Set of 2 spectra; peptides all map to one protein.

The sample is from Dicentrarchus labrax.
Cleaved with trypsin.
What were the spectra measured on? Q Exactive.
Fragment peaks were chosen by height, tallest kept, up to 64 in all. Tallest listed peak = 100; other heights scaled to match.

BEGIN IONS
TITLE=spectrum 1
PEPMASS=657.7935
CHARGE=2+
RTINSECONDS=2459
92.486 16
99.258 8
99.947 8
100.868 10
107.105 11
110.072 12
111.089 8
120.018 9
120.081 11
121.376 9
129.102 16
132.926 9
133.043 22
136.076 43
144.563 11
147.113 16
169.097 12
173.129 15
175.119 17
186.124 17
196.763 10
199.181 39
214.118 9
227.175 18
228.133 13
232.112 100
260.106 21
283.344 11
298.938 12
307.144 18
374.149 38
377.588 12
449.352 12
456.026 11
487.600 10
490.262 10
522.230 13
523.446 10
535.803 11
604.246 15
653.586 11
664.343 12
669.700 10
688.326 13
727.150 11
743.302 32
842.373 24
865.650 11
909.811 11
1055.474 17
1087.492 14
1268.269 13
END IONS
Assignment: C(+57.02)VNVVGSYEC(+57.02)K
Estimated confidence: near certain, 99%
Assigned peaks:
y1-H2O: 129.102
a1: 133.043
imm Y: 136.076
y1: 147.113
a2: 232.112
b2: 260.106
y2: 307.144
b3: 374.149
y6: 743.302
y7: 842.373
y9: 1055.474

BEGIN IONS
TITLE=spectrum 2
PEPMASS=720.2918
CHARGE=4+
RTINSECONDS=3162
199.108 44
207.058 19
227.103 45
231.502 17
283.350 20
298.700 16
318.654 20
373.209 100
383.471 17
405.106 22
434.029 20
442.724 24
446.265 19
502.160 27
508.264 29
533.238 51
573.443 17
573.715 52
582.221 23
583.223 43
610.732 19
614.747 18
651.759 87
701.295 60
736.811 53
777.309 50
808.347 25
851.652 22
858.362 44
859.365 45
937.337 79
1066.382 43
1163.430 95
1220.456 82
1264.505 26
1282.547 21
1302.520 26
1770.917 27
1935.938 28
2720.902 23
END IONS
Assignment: HRVDAC(+57.02)C(+57.02)C(+57.02)SVGVAWGPEC(+57.02)DEC(+57.02)PEK
Estimated confidence: near certain, 99%
Assigned peaks:
internal PE-CO: 199.108
internal PE: 227.103
y3: 373.209
internal EC(+57.02)D: 405.106
internal PEC(+57.02)D: 502.160
b4: 508.264
y4: 533.238
b9++: 573.715
y9++: 582.221
y10++: 610.732
b11++: 651.759
b12++: 701.295
b13++: 736.811
y6: 777.309
b15++: 858.362
y7: 937.337
y8: 1066.382
y9: 1163.430
y10: 1220.456
b11: 1302.520

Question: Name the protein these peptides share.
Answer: Fibrillin-1 (fbn1, A0A8P4KN02).